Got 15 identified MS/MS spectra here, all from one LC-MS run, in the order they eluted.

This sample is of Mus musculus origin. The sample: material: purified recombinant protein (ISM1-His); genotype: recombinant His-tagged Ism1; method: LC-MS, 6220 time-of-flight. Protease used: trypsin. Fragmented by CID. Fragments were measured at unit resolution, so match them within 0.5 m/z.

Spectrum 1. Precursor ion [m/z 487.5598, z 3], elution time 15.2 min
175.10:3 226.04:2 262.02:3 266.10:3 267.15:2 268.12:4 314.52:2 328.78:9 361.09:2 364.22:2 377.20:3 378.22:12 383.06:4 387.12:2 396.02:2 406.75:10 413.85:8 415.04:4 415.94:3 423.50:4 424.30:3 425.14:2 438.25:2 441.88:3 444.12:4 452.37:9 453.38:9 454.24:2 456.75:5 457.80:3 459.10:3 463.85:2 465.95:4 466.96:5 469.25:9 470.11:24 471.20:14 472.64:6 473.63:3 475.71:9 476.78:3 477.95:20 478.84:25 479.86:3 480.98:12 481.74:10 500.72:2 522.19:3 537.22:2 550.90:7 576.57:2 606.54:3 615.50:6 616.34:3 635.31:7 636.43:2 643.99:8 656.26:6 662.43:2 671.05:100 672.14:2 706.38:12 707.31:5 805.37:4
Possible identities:
1) C[+71.0371]GETGHVAINC[+71.0371]SK (0.90)
Assigned peaks: [(328.78, "b6++"), (361.09, "b3"), (378.22, "b7++"), (413.85, "b8++"), (470.11, "b9++"), (522.19, "y4"), (635.31, "y5"), (636.43, "y5 13C"), (656.26, "b6"), (706.38, "y6"), (707.31, "y6 13C"), (805.37, "y7")]

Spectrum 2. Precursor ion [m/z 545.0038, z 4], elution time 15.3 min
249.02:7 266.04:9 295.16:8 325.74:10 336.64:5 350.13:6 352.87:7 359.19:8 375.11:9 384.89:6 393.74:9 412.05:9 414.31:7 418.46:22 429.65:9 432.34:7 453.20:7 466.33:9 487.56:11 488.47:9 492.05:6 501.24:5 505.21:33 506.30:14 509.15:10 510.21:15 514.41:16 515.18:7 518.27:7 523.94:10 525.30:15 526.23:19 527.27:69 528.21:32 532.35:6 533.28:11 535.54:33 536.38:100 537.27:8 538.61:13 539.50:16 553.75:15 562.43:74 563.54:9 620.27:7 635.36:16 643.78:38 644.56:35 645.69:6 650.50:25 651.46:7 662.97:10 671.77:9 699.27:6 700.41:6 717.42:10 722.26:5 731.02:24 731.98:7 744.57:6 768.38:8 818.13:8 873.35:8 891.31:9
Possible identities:
1) EREQC[+71.0371]C[+71.0371]YNC[+71.0371]GKPGHLAR (0.90)
Assigned peaks: [(418.46, "y8++"), (505.21, "y9++"), (510.21, "b11+++"), (525.30, "b4-H2O"), (526.23, "b4-NH3"), (535.54, "y5-H2O"), (562.43, "y10++"), (643.78, "y11++"), (650.50, "y6"), (651.46, "y6 13C"), (671.77, "b9++"), (717.42, "b5"), (731.02, "y12++"), (818.13, "y13++"), (891.31, "b6")]

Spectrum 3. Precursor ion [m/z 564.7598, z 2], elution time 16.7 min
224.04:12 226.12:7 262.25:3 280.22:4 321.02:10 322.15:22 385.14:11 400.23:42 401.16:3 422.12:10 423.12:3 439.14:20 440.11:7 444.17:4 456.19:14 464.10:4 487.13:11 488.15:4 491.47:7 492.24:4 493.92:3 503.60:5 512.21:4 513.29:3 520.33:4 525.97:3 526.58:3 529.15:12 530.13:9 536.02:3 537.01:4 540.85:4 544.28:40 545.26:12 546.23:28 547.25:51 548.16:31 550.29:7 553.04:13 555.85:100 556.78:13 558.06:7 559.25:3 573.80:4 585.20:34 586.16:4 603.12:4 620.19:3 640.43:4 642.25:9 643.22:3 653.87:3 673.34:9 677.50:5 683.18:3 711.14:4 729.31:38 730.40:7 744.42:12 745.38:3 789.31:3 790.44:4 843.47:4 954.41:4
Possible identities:
1) [-17.0265]-QC[+71.0371]VAEGSPQR (0.90)
Assigned peaks: [(385.14, "b3"), (400.23, "y3"), (401.16, "y3 13C"), (422.12, "y8++"), (439.14, "b4-NH3"), (440.11, "b4-NH3 13C"), (456.19, "b4"), (487.13, "y4"), (488.15, "y4 13C"), (544.28, "y5"), (545.26, "y5 13C"), (555.85, "precursor-H2O++"), (585.20, "b5"), (586.16, "b5 13C"), (642.25, "b6"), (643.22, "b6 13C"), (673.34, "y6"), (729.31, "b7"), (730.40, "b7 13C"), (744.42, "y7"), (745.38, "y7 13C"), (843.47, "y8"), (954.41, "b9")]

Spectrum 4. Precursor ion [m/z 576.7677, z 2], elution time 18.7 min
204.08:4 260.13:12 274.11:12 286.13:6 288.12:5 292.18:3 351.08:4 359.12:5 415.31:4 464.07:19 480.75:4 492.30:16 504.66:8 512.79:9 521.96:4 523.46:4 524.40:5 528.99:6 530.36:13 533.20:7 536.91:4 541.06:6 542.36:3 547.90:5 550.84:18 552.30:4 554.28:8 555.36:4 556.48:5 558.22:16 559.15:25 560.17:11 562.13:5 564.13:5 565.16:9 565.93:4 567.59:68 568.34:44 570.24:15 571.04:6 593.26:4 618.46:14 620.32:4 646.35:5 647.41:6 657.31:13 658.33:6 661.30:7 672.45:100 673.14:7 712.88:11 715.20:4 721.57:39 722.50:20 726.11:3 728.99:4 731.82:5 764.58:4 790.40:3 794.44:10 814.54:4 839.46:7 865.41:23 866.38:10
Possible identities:
1) C[+71.0371]IAC[+71.0371]QPGYR (0.90)
Assigned peaks: [(260.13, "a2"), (288.12, "b2"), (359.12, "b3"), (492.30, "y4"), (533.20, "b4"), (567.59, "precursor-H2O++"), (620.32, "y5"), (661.30, "b5"), (794.44, "y6"), (865.41, "y7"), (866.38, "y7 13C")]

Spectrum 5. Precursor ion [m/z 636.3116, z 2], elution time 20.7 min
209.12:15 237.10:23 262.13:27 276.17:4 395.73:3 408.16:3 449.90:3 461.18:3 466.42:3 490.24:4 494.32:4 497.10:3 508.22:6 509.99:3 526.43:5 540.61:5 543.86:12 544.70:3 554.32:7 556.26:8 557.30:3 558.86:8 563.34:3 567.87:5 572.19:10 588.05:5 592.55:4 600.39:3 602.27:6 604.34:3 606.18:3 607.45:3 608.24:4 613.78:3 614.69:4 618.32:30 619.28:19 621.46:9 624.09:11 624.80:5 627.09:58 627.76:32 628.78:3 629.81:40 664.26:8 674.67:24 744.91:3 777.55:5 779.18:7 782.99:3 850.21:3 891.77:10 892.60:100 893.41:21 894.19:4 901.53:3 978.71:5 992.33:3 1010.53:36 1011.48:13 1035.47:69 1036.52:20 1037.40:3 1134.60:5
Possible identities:
1) HVGSNLC[+71.0371]LDSR (0.90)
Assigned peaks: [(209.12, "a2"), (237.10, "b2"), (262.13, "y2"), (276.17, "b3-H2O"), (490.24, "y4"), (567.87, "y10++"), (608.24, "b6"), (627.09, "precursor-H2O++"), (664.26, "y5"), (1010.53, "b9"), (1011.48, "b9 13C"), (1035.47, "y9"), (1036.52, "y9 13C"), (1134.60, "y10")]

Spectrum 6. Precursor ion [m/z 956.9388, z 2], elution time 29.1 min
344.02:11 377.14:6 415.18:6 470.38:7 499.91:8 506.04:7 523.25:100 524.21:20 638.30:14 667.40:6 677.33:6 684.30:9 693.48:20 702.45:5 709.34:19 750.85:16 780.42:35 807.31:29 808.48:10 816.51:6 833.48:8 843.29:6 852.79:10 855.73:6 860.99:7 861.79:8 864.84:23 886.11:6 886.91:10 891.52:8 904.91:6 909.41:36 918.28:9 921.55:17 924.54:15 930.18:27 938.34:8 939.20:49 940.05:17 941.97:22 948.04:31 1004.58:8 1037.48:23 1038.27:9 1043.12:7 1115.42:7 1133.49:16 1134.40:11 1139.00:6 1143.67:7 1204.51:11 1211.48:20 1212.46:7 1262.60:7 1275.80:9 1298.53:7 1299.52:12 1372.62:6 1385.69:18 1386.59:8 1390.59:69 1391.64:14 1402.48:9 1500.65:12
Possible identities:
1) ALDLDSSC[+71.0371]KEAADGYQR (0.90)
Assigned peaks: [(523.25, "y4"), (524.21, "y4 13C"), (638.30, "y5"), (684.30, "b7-H2O"), (693.48, "y12++"), (702.45, "b7"), (709.34, "y6"), (750.85, "y13++"), (780.42, "y7"), (807.31, "y14++"), (864.84, "y15++"), (909.41, "y8"), (921.55, "y16++"), (948.04, "precursor-H2O++"), (1004.58, "b9"), (1037.48, "y9"), (1115.42, "b10-H2O"), (1133.49, "b10"), (1134.40, "b10 13C"), (1204.51, "b11"), (1211.48, "y10"), (1212.46, "y10 13C"), (1298.53, "y11"), (1372.62, "b13-H2O"), (1385.69, "y12"), (1386.59, "y12 13C"), (1390.59, "b13"), (1391.64, "b13 13C"), (1500.65, "y13")]

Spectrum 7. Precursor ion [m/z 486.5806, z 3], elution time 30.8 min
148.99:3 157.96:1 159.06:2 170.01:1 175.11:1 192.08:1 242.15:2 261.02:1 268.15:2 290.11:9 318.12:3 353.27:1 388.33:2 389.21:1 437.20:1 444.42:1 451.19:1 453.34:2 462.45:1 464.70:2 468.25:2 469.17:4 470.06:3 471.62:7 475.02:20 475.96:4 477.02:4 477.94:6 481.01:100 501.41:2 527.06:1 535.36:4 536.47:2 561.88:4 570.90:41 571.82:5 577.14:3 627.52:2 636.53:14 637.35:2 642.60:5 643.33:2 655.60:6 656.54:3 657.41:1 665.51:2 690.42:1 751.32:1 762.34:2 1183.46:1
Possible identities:
1) WMSC[+71.0371]KSEFLKK (0.90)
Assigned peaks: [(268.15, "y4++"), (290.11, "a2"), (318.12, "b2"), (481.01, "precursor-H2O+++"), (535.36, "y4"), (536.47, "y4 13C"), (561.88, "y9-H2O++"), (570.90, "y9++"), (627.52, "y10-H2O++"), (636.53, "y10++")]

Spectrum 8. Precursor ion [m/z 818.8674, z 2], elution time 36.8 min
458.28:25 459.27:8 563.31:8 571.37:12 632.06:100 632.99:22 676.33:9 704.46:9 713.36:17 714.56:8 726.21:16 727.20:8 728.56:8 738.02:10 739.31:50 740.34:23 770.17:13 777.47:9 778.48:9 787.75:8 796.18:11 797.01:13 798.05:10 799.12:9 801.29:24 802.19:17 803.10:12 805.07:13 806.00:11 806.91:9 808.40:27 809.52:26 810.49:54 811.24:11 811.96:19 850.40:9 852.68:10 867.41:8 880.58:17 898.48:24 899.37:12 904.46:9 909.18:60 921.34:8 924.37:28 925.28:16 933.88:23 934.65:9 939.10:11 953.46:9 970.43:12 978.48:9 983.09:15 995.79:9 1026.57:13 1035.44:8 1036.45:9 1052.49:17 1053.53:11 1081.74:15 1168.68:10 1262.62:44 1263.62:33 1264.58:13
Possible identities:
1) DAGMPIQGQPC[+71.0371]FC[+71.0371]K (0.90)
Assigned peaks: [(632.06, "y10++"), (713.36, "b7"), (714.56, "b7 13C"), (739.31, "y5"), (740.34, "y5 13C"), (850.40, "y6-NH3"), (867.41, "y6"), (898.48, "b9"), (899.37, "b9 13C"), (924.37, "y7"), (925.28, "y7 13C"), (978.48, "b10-NH3"), (1035.44, "y8-NH3"), (1052.49, "y8"), (1053.53, "y8 13C"), (1262.62, "y10"), (1263.62, "y10 13C")]

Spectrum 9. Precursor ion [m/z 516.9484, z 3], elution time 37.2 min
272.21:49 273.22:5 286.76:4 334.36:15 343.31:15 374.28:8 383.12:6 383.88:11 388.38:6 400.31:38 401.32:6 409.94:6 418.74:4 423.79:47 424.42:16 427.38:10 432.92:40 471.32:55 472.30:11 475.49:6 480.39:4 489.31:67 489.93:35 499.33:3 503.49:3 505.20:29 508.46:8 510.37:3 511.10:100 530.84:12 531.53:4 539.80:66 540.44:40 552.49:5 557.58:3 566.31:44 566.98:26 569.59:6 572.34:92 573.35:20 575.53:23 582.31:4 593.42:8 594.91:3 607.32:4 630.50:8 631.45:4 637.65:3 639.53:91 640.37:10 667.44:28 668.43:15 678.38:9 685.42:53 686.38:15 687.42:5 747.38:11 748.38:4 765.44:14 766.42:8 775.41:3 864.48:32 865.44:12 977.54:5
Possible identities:
1) RC[+71.0371]LYASVLTAQPR (0.90)
Assigned peaks: [(272.21, "y2"), (286.76, "y5++"), (334.36, "y6-H2O++"), (343.31, "y6++"), (374.28, "b6-H2O++"), (400.31, "y3"), (401.32, "y3 13C"), (423.79, "b7-H2O++"), (427.38, "y8-H2O++ or b3-NH3"), (432.92, "b7++"), (471.32, "y4"), (472.30, "y4 13C"), (480.39, "b8-H2O++"), (489.31, "b8++"), (511.10, "precursor-H2O+++"), (530.84, "b9-H2O++"), (539.80, "b9++"), (566.31, "b10-H2O++"), (572.34, "y5"), (573.35, "y5 13C"), (575.53, "b10++"), (607.32, "b4"), (639.53, "b11++"), (667.44, "y6-H2O"), (668.43, "y6-H2O 13C"), (678.38, "b5"), (685.42, "y6"), (686.38, "y6 13C"), (747.38, "b6-H2O"), (765.44, "b6"), (766.42, "b6 13C"), (864.48, "b7"), (865.44, "b7 13C"), (977.54, "b8")]

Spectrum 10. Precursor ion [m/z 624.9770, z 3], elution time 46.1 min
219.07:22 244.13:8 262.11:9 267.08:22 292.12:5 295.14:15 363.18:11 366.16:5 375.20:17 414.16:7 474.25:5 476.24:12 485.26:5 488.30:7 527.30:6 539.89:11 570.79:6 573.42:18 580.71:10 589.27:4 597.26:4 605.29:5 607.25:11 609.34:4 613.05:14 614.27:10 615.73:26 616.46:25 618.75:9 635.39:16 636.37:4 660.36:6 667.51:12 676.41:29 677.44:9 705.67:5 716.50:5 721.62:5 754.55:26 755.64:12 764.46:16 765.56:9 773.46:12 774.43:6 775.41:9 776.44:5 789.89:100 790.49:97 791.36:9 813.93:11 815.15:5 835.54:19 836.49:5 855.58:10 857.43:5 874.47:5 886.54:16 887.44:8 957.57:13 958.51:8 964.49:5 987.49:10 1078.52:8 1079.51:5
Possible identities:
1) YMAC[+71.0371]C[+71.0371]LLYRGDVVPK (0.90)
Assigned peaks: [(244.13, "y2"), (267.08, "a2"), (295.14, "b2"), (366.16, "b3"), (580.71, "y10++"), (597.26, "y6-NH3"), (667.51, "y11++"), (716.50, "b11++"), (754.55, "y12++"), (789.89, "y13++")]

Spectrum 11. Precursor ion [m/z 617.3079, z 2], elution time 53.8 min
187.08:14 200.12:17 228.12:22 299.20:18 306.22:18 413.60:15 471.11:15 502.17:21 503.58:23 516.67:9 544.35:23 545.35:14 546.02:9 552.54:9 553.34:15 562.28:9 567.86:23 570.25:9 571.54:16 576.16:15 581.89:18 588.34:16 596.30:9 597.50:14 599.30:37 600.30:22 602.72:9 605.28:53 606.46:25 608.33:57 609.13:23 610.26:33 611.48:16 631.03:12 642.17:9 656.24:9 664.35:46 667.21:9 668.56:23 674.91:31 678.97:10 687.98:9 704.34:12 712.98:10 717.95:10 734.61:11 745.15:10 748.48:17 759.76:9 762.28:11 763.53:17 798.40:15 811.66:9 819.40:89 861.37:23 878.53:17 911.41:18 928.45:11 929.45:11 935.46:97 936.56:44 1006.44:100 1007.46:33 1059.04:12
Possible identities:
1) NLAGDVC[+71.0371]AIMR (0.90)
Assigned peaks: [(200.12, "a2"), (228.12, "b2"), (299.20, "b3"), (306.22, "y2"), (553.34, "b6-NH3"), (570.25, "b6"), (608.33, "precursor-H2O++"), (664.35, "y5"), (763.53, "y6"), (798.40, "b8-NH3"), (861.37, "y7-NH3"), (878.53, "y7"), (911.41, "b9-NH3"), (928.45, "b9"), (935.46, "y8"), (936.56, "y8 13C"), (1006.44, "y9"), (1007.46, "y9 13C")]

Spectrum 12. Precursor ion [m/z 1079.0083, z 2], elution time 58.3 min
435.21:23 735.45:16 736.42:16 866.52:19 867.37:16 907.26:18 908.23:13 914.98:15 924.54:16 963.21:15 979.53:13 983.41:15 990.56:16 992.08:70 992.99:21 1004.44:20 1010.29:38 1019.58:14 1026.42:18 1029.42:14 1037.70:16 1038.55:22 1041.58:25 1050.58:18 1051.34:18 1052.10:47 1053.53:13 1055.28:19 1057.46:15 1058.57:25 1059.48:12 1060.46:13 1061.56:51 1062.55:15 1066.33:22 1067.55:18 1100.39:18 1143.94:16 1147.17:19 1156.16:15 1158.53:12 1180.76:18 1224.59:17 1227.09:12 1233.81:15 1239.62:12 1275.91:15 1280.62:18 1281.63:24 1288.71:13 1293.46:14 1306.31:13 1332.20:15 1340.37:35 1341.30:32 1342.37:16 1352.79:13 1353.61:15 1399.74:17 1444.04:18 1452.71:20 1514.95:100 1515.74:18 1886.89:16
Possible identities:
1) SSPVC[+71.0371]GSGMTSLLMNSVYPR (0.90)
Assigned peaks: [(435.21, "y3"), (735.45, "y6"), (866.52, "y7"), (979.53, "y8"), (992.08, "y18++"), (1280.62, "y11")]

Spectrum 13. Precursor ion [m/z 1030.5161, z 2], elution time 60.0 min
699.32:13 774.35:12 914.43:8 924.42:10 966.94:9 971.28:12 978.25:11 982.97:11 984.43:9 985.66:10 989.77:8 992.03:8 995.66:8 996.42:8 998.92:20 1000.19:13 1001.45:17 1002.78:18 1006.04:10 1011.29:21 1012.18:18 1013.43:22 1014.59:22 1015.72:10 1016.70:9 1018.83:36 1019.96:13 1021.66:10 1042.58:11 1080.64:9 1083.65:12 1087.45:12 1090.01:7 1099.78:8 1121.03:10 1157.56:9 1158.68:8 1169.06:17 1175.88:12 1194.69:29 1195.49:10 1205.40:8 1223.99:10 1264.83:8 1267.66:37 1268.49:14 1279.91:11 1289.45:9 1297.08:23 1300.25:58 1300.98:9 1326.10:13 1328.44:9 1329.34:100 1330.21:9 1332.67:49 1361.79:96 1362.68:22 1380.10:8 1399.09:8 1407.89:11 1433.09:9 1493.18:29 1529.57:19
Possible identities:
1) [-17.0265]-QLC[+71.0371]DNAGFDATNILNKLR (0.90)
Assigned peaks: [(699.32, "b6"), (1001.45, "b9-NH3"), (1021.66, "precursor-H2O++"), (1042.58, "y9"), (1157.56, "y10"), (1158.68, "y10 13C"), (1361.79, "y12"), (1362.68, "y12 13C")]

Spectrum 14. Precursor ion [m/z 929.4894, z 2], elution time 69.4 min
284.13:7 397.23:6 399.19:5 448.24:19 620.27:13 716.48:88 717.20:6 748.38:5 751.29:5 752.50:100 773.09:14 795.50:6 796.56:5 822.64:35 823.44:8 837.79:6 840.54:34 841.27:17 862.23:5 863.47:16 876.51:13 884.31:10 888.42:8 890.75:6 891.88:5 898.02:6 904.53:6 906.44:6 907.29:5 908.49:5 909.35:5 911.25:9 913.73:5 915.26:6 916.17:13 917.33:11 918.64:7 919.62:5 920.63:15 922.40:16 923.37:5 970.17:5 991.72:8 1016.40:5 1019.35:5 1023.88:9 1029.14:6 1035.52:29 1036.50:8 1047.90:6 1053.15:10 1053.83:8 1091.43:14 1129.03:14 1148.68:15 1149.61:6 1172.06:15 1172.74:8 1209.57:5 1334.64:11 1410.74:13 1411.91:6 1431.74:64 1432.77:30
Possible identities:
1) VDVLPWIIC[+71.0371]KGDWSR (0.90)
Assigned peaks: [(399.19, "a4"), (448.24, "y3"), (620.27, "y5"), (716.48, "y11++"), (748.38, "y6"), (773.09, "y12++"), (795.50, "a7"), (822.64, "y13++"), (823.44, "b7"), (904.53, "y7-H2O"), (908.49, "a8"), (918.64, "b8-H2O"), (919.62, "b8-H2O 13C"), (920.63, "precursor-H2O++"), (922.40, "y7"), (923.37, "y7 13C"), (1035.52, "y8"), (1036.50, "y8 13C"), (1148.68, "y9"), (1149.61, "y9 13C"), (1334.64, "y10"), (1410.74, "b12"), (1411.91, "b12 13C"), (1431.74, "y11"), (1432.77, "y11 13C")]

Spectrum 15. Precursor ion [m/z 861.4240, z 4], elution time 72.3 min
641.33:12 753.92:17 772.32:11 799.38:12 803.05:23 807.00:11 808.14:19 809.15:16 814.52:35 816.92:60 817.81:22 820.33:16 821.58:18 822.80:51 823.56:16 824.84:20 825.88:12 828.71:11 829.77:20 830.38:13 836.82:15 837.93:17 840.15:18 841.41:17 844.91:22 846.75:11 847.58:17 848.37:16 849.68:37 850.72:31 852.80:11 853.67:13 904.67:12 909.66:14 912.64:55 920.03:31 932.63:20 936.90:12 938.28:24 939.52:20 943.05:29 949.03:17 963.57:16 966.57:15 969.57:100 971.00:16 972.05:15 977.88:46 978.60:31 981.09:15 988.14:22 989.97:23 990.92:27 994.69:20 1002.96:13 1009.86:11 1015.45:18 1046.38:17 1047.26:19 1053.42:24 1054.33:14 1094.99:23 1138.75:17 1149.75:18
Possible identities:
1) AAAANLC[+71.0371]PGDVILAIDGFGTESMTHADAQDRIK (0.90)
Assigned peaks: [(920.03, "y26+++"), (932.63, "y17++"), (977.88, "y27+++"), (989.97, "y18++"), (1053.42, "y9"), (1054.33, "y9 13C"), (1138.75, "y21++")]